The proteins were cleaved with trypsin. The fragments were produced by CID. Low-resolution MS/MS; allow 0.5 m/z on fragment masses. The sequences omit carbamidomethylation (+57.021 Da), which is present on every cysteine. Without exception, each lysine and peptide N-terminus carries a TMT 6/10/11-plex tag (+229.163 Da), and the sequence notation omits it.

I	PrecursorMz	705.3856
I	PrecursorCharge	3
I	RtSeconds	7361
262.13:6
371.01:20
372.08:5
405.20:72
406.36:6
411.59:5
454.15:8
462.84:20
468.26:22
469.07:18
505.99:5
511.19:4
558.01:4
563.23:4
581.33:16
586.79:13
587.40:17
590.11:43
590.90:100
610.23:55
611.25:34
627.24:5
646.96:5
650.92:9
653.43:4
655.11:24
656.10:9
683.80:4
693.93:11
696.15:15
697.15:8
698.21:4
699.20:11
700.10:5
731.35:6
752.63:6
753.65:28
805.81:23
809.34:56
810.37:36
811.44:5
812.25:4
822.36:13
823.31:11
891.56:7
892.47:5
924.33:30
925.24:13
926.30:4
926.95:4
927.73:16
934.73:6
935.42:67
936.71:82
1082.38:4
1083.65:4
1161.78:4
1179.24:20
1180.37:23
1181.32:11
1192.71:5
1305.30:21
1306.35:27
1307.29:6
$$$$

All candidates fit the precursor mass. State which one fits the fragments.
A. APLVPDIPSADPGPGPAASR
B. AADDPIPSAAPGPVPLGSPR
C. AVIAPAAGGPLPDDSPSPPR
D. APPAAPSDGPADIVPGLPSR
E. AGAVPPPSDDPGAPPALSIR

A

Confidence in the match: 0.99
Fragment matches:
y2: 262.13
y9^2+: 405.20
y10^2+: 462.84
b3: 511.19
y6: 558.01
y13-H2O^2+: 581.33
b10-H2O^2+: 586.79
y13^2+: 590.11
b4: 610.23
y14^2+: 646.96
b11^2+: 653.43
y7: 655.11
y7 13C: 656.10
precursor-H2O^3+: 699.20
y16^2+: 752.63
y9: 809.34
y9 13C: 810.37
b6: 822.36
b17^2+: 891.56
y10: 924.33
y10 13C: 925.24
b18^2+: 926.95
b7: 935.42
y12: 1082.38
y13: 1179.24